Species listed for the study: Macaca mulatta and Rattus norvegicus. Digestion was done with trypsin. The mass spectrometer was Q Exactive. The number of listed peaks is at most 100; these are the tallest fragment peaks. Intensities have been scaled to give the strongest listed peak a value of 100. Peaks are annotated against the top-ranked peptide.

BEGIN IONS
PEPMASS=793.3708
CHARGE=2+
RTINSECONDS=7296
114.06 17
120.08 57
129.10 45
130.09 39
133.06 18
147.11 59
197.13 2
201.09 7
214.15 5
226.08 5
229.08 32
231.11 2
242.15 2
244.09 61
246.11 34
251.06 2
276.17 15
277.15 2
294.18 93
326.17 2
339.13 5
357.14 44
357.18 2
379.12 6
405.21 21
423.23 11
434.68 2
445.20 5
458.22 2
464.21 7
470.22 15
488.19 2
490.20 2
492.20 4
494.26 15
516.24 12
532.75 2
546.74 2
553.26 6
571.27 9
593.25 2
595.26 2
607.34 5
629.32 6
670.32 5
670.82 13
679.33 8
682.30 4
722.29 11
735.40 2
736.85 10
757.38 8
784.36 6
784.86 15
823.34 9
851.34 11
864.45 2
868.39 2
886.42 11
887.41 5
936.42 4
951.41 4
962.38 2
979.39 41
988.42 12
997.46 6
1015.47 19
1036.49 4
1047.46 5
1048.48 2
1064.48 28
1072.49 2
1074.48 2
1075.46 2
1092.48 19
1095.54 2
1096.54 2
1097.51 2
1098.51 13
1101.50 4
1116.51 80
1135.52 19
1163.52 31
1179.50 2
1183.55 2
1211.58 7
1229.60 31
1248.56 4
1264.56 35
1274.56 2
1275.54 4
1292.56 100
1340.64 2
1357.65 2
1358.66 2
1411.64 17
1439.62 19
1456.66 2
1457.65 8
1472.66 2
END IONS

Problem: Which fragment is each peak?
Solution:
y1-H2O	129.10
y1-NH3	130.09
y1	147.11
b2	197.13
b3-H2O	276.17
b3	294.18
b4-H2O	405.21
b4	423.23
y9-H2O(2+)	458.22
b7-H2O	722.29
precursor-H2O(2+)	784.36
precursor-NH3(2+)	784.86
y10	1048.48
y11	1163.52
y12-H2O	1274.56
y12-NH3	1275.54
y12	1292.56
a14	1411.64
b14	1439.62

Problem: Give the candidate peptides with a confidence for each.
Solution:
* VPPEDDSKEGAGEQK, probability 95%